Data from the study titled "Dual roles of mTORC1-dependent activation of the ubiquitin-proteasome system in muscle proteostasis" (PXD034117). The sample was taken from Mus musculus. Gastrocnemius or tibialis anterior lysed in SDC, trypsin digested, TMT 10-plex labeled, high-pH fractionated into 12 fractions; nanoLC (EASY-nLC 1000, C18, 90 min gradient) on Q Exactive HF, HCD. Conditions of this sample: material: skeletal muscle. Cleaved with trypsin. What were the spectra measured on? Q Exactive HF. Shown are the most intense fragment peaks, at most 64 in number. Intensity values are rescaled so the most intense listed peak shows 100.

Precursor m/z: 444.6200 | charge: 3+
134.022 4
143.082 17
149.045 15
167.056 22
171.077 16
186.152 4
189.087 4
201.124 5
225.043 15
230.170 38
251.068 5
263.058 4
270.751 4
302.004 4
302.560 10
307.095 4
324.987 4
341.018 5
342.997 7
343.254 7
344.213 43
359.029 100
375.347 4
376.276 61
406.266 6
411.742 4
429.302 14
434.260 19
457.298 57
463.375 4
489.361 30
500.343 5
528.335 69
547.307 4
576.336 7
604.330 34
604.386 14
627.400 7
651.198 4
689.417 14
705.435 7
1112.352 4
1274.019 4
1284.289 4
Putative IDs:
#1 (tmt)-NLAVTDIK(tmt) [strong]
Monoisotopic mass: 1330.8226 Da | Error: +11.7 ppm | Bonds covered: 7 of 7 | Measured neutral mass: 1330.838 Da | Order taken from the database: none
Labelled peaks: 376.276 is y1 | 489.361 is y2 | 604.386 is y3 | 705.435 is y4 | 344.213 is b1 | 457.298 is b2 | 528.335 is b3 | 627.400 is b4 | 429.302 is a2 | 500.343 is a3 | 201.124 is internal VT | 230.170 is intact tag